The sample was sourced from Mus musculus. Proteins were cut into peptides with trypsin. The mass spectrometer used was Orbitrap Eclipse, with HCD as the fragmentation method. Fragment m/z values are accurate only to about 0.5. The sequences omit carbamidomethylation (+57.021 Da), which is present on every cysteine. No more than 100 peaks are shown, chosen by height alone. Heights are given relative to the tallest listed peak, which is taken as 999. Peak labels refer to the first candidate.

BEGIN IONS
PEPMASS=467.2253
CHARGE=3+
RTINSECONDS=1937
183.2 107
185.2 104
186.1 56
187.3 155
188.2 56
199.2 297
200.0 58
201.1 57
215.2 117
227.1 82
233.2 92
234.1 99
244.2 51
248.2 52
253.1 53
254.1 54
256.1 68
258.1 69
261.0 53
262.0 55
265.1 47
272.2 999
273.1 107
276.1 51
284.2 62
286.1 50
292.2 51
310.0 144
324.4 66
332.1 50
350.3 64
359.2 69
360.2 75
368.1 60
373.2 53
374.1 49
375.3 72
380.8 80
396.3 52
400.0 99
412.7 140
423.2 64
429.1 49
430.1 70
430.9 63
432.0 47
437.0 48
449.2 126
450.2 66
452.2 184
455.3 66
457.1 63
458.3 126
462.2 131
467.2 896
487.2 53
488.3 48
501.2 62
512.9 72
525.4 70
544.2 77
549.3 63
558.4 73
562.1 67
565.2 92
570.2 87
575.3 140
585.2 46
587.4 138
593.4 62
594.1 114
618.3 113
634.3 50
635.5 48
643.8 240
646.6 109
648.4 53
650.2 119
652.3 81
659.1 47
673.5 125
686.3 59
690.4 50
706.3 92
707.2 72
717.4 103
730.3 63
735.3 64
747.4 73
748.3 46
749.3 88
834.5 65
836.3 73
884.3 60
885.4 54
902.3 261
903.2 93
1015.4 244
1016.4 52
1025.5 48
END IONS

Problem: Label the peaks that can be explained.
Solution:
y2	272.2
y6	717.4
y10++	587.4
y11++	643.8
b2	227.1
b3	284.2
b10++	565.2
a2	199.2

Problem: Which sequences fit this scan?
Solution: IIGDHFSDQDPR 0.98